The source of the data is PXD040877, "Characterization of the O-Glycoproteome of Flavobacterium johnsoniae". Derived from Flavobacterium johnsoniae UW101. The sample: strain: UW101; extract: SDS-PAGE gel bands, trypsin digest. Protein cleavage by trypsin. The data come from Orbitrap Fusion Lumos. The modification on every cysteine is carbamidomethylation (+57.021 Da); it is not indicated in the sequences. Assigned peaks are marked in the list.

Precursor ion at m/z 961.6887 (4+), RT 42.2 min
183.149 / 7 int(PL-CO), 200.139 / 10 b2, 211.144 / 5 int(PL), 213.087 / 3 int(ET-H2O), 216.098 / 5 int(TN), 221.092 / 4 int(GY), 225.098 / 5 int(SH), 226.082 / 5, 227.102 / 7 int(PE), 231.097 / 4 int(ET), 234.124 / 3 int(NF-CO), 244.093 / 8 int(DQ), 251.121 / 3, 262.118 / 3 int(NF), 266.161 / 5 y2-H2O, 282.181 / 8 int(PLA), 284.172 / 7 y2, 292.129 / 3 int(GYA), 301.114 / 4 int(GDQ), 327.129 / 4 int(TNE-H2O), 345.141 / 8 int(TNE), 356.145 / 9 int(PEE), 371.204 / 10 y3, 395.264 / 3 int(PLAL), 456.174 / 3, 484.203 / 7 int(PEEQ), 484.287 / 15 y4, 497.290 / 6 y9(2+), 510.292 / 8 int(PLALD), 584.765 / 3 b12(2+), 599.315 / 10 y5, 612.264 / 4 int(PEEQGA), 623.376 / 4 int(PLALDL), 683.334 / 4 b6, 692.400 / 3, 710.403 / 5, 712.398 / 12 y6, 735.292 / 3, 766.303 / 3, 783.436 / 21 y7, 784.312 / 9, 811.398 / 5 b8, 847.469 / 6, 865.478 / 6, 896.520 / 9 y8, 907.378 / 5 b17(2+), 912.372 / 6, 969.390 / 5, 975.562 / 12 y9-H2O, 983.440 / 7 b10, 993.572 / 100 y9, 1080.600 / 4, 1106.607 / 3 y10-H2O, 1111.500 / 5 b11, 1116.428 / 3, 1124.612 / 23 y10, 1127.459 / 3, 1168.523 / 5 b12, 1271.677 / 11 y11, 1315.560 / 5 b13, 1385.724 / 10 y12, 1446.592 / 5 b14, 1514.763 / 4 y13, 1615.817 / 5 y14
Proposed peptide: AKPEEQGAGDQGM[Oxidation]MFGYATNETENFMPLALDLSHK (0.80) or AKPEEQGAGDQGMM[Oxidation]FGYATNETENFMPLALDLSHK (0.15)
Positional isomers that this scan does not fully resolve.
Source protein: S-adenosylmethionine synthase (metK, A5FJU1); Position in protein: 109-143; Observed mass: 3842.726 Da